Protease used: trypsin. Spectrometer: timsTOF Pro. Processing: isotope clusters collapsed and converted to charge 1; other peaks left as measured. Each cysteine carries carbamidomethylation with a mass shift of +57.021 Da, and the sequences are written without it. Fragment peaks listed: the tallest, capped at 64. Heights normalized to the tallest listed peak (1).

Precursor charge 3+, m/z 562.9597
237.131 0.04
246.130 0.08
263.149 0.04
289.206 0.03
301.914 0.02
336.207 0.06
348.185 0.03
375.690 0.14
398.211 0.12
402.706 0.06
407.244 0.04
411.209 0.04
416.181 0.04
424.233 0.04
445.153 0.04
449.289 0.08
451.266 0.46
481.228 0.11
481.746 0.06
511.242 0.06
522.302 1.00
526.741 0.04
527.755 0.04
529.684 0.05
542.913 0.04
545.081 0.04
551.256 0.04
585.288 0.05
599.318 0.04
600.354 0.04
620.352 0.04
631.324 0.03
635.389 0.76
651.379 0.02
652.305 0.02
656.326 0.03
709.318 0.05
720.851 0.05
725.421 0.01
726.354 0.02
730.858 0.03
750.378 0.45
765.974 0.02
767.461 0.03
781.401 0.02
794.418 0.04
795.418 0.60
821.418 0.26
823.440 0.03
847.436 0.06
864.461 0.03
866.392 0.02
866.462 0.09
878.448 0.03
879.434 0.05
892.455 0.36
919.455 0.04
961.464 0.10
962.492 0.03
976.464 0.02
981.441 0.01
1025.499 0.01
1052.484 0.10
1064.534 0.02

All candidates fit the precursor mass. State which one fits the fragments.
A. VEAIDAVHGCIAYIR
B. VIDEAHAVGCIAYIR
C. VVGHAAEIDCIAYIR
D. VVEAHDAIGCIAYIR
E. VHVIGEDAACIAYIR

Answer: E

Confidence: high, 99%
Assignments: b2 at 237.131 | b3 at 336.207 | b7^2+ at 375.690 | y6^2+ at 398.211 | int. HVIG at 407.244 | b8^2+ at 411.209 | b4 at 449.289 | y3 at 451.266 | y4 at 522.302 | b10^2+ at 526.741 | y5 at 635.389 | b7 at 750.378 | y6 at 795.418 | b8 at 821.418 | a9 at 864.461 | y7 at 866.462 | b9 at 892.455 | b10 at 1052.484